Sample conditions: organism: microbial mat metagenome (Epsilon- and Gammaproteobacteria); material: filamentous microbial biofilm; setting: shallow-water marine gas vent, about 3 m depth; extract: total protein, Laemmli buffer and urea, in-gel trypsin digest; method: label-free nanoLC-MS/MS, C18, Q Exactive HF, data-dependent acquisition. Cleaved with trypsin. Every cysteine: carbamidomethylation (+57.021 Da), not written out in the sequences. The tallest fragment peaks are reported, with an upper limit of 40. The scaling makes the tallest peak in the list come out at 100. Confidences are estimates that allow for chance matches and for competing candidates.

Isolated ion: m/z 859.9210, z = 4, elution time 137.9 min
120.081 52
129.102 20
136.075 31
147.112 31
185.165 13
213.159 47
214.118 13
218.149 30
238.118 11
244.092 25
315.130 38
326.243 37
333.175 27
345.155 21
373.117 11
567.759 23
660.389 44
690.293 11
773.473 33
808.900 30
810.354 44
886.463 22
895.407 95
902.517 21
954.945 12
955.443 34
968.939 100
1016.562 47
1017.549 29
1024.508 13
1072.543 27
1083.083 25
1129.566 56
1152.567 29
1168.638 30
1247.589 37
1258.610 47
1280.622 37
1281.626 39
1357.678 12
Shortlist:
1. YPEGGHAVWHLPCDVAFPSATQNELTLIDAK (prob. 90%)
Error: -0.3 ppm | Cleavages seen: 12 of 30 | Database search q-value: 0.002 | Neutral mass: 3435.655 Da
Peak labels:
120.081 52 F immonium
129.102 20 y(1)-H2O+
136.075 31 Y immonium
147.112 31 y(1)+
185.165 13 n/a
213.159 47 n/a
214.118 13 n/a
218.149 30 y(2)+
238.118 11 n/a
244.092 25 internal-NE
315.130 38 n/a
326.243 37 n/a
333.175 27 y(3)+
345.155 21 n/a
373.117 11 internal-PCD
567.759 23 b(10)++
660.389 44 y(6)+
690.293 11 internal-PCDVAF
773.473 33 y(7)+
808.900 30 n/a
810.354 44 b(14)++
886.463 22 n/a
895.407 95 b(16)++
902.517 21 y(8)+
954.945 12 n/a
955.443 34 n/a
968.939 100 b(17)++
1016.562 47 y(9)+
1017.549 29 n/a
1024.508 13 n/a
1072.543 27 n/a
1083.083 25 n/a
1129.566 56 n/a
1152.567 29 n/a
1168.638 30 n/a
1247.589 37 b(11)+
1258.610 47 n/a
1280.622 37 n/a
1281.626 39 n/a
1357.678 12 n/a